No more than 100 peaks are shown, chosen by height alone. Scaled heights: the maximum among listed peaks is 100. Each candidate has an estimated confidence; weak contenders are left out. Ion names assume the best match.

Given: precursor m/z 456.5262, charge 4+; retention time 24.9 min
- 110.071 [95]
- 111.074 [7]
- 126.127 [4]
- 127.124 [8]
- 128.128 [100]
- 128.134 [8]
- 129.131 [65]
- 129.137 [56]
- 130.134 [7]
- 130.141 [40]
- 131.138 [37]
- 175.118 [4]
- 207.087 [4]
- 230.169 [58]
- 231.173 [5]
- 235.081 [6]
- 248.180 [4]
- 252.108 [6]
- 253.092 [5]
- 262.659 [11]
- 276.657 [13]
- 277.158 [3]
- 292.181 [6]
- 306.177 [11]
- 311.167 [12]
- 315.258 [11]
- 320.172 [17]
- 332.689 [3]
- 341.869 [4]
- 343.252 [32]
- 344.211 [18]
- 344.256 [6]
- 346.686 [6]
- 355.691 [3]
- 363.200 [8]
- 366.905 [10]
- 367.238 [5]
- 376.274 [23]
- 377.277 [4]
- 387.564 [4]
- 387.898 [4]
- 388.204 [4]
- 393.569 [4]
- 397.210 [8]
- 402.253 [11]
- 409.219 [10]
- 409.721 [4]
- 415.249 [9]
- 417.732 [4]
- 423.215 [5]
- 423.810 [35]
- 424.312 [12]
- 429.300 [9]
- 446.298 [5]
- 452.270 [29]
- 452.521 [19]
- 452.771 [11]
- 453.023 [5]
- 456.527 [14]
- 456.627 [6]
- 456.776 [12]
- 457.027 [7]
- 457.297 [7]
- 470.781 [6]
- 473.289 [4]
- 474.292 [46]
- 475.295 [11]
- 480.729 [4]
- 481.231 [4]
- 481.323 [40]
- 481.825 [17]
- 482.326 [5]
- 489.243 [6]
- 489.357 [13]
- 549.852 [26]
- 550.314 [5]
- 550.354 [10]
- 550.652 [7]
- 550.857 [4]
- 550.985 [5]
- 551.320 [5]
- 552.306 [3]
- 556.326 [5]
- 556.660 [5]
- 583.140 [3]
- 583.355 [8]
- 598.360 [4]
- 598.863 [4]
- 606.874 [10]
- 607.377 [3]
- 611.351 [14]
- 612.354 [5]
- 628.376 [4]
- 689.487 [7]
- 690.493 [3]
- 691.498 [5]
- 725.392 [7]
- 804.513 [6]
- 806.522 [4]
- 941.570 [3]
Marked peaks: [(110.07, "imm(H)"), (111.07, "imm(H) iso1"), (126.13, "tag reporter"), (127.12, "tag reporter"), (128.13, "tag reporter"), (128.13, "tag reporter"), (129.13, "tag reporter"), (129.14, "tag reporter"), (130.13, "tag reporter"), (130.14, "tag reporter"), (131.14, "tag reporter"), (230.17, "intact tag"), (231.17, "intact tag iso1"), (252.11, "int. HN"), (253.09, "int. HD"), (306.18, "b3++"), (315.26, "a1+"), (343.25, "b1+"), (344.26, "b1+ iso1"), (363.20, "b4++"), (366.91, "y5+++"), (367.24, "y5+++ iso1"), (376.27, "y1+"), (377.28, "y1+ iso1"), (423.22, "b5-NH3++"), (423.81, "y3++"), (424.31, "y3++ iso1"), (446.30, "a2+"), (452.27, "precursor-NH3++++"), (452.52, "precursor-NH3++++ iso1"), (452.77, "precursor-NH3++++ iso2"), (453.02, "precursor-NH3++++ iso3"), (456.53, "precursor++++"), (456.78, "precursor++++ iso1"), (457.03, "precursor++++ iso2"), (473.29, "int. DK[TMT6plex]"), (474.29, "b2+"), (475.30, "b2+ iso1"), (480.73, "b6-NH3++"), (481.23, "b6-NH3++ iso1"), (481.32, "y4++"), (481.83, "y4++ iso1"), (482.33, "y4++ iso2"), (489.24, "b6++"), (489.36, "y2+"), (549.85, "y5++"), (550.35, "y5++ iso1"), (550.86, "y5++ iso2"), (583.36, "a3+"), (598.36, "y6-NH3++"), (598.86, "y6-NH3++ iso1"), (606.87, "y6++"), (607.38, "y6++ iso1"), (611.35, "b3+"), (612.35, "b3+ iso1"), (725.39, "b4+")]
Peptide matches: {"[TMT6plex]-IMHNHDK[TMT6plex]LK[TMT6plex]": "secure, 99%"}
Modified residues: a TMT 6/10/11-plex tag on the N-terminus, a TMT 6/10/11-plex tag on K7 and a TMT 6/10/11-plex tag on K9; Chemical formula: C73[13C]12H142N19[15N]3O19S; Precursor error: -5.4 ppm; Explained intensity: 78%; Backbone bonds with an ion: 8 of 8; Organism: Mus musculus; Precursor neutral mass: 1822.076 Da

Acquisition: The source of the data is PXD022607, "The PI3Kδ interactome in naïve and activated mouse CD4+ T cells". Species of origin: Mus musculus. Sample details: material: CD4+ T cell blasts; extract: streptavidin affinity purification; mixed: p110δ-AviTag vs control pull-down, unstimulated vs TCR-stimulated. Proteolysis: trypsin. Run on Q Exactive Plus, fragmented with HCD.